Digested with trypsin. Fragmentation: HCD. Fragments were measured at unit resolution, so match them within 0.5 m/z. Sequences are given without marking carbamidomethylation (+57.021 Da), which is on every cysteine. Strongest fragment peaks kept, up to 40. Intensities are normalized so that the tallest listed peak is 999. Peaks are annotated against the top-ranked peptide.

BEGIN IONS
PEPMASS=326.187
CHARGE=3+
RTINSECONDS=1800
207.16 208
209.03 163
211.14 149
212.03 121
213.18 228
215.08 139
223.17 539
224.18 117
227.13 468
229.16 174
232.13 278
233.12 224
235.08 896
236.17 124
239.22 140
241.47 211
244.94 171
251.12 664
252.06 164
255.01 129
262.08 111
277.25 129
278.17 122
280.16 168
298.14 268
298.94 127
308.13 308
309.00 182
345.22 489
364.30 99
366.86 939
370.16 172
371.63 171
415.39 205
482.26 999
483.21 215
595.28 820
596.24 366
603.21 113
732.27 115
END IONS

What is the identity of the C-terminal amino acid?
Arginine [R].

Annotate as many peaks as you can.
232.13 y(2) +GR; 345.22 y(3) +I; 482.26 y(4) +H; 595.28 y(5) +L; 298.14 y(5)++; 366.86 y(6)++ +H; 415.39 y(7)++ +P; 215.08 y(2)-NH3; 227.13 b(2)-H2O; 483.21 y(4) 13C; 596.24 y(5) 13C

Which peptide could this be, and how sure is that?
FPHLHIGR
Confidence: 99%
Alternative assignments: none

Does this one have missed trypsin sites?
No site was missed.

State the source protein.
Thiazole tautomerase (tenI, P25053), residues 92 to 99.

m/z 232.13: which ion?
The ion y(2) accounts for m/z 232.13: the last 2 residues (GR), charge 1+.